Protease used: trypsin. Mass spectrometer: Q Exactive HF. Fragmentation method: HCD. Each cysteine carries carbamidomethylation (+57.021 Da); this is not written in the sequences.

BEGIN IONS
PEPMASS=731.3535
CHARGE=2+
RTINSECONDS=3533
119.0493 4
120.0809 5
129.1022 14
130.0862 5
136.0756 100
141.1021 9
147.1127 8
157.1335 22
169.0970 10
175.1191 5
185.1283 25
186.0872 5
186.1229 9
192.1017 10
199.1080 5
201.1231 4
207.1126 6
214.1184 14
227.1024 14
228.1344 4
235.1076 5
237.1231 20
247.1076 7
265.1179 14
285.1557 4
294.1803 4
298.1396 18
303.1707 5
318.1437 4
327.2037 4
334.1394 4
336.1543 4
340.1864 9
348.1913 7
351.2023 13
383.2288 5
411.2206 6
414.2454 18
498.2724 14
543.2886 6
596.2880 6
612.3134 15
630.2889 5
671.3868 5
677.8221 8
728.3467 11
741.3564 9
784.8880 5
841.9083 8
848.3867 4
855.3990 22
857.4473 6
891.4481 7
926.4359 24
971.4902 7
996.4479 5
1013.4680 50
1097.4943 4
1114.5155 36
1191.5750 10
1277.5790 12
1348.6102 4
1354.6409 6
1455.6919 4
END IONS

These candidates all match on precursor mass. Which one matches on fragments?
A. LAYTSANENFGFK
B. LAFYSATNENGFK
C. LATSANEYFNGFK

Candidate A: LAYTSANENFGFK. Matched b and y ions by option: 14 for A, 6 for B and 7 for C.

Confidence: very high
Matched peaks: 120.08 = imm F | 129.10 = y1-H2O | 130.09 = y1-NH3 | 136.08 = imm Y | 147.11 = y1 | 157.13 = a2 | 185.13 = b2 | 186.09 = AN internal | 207.11 = AY-CO internal | 235.11 = AY internal | 237.12 = YT-CO internal | 247.11 = YT-H2O internal | 265.12 = YT internal | 294.18 = y2 | 318.14 = AYT-H2O internal | 336.15 = AYT internal | 348.19 = b3 | 351.20 = y3 | 498.27 = y4 | 612.31 = y5 | 630.29 = y11-H2O^2+ | 741.36 = y6 | 855.40 = y7 | 926.44 = y8 | 996.45 = y9-NH3 | 1013.47 = y9 | 1097.49 = y10-NH3 | 1114.52 = y10 | 1277.58 = y11 | 1348.61 = y12
Further peaks fit a co-eluting peptide: APEIVNLTYGYNGEKEPAAR, charge 3, m/z 731.37; its peaks: 169.10 = b2 | 175.12 = y1 | 298.14 = b3 | 411.22 = b4 | 414.25 = y4 | 543.29 = y5 | 671.39 = y6 | 857.45 = y8 | 971.49 = y9 | 1191.58 = y11 | 1354.64 = y12 | 1455.69 = y13